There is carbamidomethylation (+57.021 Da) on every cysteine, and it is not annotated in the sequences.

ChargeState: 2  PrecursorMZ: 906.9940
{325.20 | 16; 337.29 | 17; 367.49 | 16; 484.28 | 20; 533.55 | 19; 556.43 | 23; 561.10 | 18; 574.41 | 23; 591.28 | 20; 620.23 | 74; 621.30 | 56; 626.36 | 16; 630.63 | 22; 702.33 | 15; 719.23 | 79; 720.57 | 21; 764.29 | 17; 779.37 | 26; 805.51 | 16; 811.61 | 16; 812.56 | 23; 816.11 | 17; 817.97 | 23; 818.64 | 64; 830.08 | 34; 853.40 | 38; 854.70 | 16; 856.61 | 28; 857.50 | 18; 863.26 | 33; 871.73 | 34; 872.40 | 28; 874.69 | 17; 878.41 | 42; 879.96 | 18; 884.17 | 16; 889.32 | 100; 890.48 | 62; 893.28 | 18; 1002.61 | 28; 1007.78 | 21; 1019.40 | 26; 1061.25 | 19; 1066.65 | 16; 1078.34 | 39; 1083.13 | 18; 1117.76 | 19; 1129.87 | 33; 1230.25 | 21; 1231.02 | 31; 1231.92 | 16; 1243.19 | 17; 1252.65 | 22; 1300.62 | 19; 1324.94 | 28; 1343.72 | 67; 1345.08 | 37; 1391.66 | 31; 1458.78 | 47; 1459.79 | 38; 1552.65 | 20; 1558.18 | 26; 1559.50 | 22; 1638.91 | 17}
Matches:
  APSVDLNNLAVVSESLGK, probability 0.99
Mods: none
Molecular formula: C78H133N21O28
Calculated monoisotopic mass: 1811.9629 Da
Mass error: +5.8 ppm
Matched intensity: 41%
Cleavages seen: 9 of 17
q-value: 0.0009
Protein: Fatty acid synthase subunit alpha (M408DRAFT_326101, A0A0C3BPJ7)
Protein positions: 3781-3798
Taxon: Serendipita vermifera
Measured neutral mass: 1811.973 Da
Stretches of unproven order: P2-S3, L6-N8, S13-K18
Peak annotations: 889.32 = y9, 719.23 = y7, 620.23 = y6, 1343.72 = y13, 818.64 = y8, 890.48 = y9 M+1, 1458.78 = y14, 1459.79 = y14 M+1, 871.73 = y17^2, 1391.66 = b14-18, 1002.61 = y10, 872.40 = y9-17, 779.37 = y15^2, 1252.65 = a13, 337.29 = b4-18, 811.61 = b8, 702.33 = y7-17

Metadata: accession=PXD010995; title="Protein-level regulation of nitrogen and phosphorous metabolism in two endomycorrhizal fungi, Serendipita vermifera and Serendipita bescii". Organism(s): Serendipita vermifera MAFF 305830. The sample: method: 2D LC-MS/MS, LTQ Orbitrap. The digesting enzyme was trypsin. Fragments were measured at unit resolution, so match them within 0.5 m/z.